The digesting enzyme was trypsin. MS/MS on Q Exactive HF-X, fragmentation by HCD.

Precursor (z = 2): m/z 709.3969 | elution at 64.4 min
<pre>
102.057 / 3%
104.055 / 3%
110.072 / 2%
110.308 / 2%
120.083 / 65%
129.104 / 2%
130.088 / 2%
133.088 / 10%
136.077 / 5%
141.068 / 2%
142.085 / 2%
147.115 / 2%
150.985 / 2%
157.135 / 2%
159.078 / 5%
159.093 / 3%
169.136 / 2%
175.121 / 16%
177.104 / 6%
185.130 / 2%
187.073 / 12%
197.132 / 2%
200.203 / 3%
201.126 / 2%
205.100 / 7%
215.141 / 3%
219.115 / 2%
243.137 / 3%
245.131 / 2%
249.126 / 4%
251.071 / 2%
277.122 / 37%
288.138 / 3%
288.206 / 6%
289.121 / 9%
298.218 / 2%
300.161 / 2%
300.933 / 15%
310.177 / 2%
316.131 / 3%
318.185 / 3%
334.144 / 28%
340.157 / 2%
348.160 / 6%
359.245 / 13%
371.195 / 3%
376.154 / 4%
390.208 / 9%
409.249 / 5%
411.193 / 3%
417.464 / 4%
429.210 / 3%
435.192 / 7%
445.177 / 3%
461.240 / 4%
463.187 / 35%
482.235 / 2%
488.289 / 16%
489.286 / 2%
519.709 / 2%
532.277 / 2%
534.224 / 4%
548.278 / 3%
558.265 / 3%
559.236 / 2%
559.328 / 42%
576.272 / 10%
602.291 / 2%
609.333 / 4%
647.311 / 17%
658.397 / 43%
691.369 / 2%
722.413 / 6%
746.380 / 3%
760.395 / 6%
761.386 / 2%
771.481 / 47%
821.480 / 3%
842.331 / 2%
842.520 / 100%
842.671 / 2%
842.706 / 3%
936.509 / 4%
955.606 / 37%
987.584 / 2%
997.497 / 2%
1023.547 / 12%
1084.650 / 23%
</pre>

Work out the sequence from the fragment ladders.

Since the precursor at m/z 709.3969 has charge 2+, its neutral mass is 1416.779 Da.

y series from the C-terminal end, starting value H2O + H+ (19.018):
y1 175.121: +156.103 = R
y2 288.206: +113.085 = L/I
y3 359.245: +71.039 = A
y4 488.289: +129.044 = E
y5 559.328: +71.039 = A
y6 658.397: +99.069 = V
y7 771.481: +113.084 = L/I
y8 842.520: +71.039 = A
y9 955.606: +113.086 = L/I
y10 1084.650: +129.044 = E
Going from the last y ion to the whole peptide (MH+): 333.14 = a gap (could be F + W, in either order)

b series, N-terminal end first, starting from the mass of a proton (1.007):
b? 187.073: +186.066 = a gap (could be W, or A + D, or E + G, in either order)
b? 334.144: +147.071 = F
b? 463.187: +129.043 = E
b? 576.272: +113.085 = L/I
b? 647.311: +71.039 = A
b? 760.395: +113.084 = L/I

Putting the steps together: [186.066]FELALVAEALR. This is not a full sequence. I and L are not distinguished.

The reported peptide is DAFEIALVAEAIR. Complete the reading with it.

186.066 Da is DA, whose residues add up to 186.064.
The peptide's calculated mass is 1416.761 Da.

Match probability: 99%
Fragment matches:
ion	m/z
y8	842.520
F immonium	120.083
y7	771.481
y6	658.397
y5	559.328
internal FE	277.122
y9	955.606
b4	463.187
b3	334.144
y10	1084.650
b6	647.311
y4	488.289
y1	175.121
y3	359.245
b2	187.073
b5	576.272
internal FEI	390.208
a4	435.192
b7	760.395
internal AFE	348.160
y2	288.206
a2	159.078
internal FE-CO	249.126
b3-H2O	316.131
internal EI	243.137
internal EI-CO	215.141
E immonium	102.057
internal VAEA	371.195
a5	548.278
b5-H2O	558.265
b4-H2O	445.177
internal AF	219.115
internal IAL	298.218
internal VAE	300.161
internal IA-CO	157.135
internal IA	185.130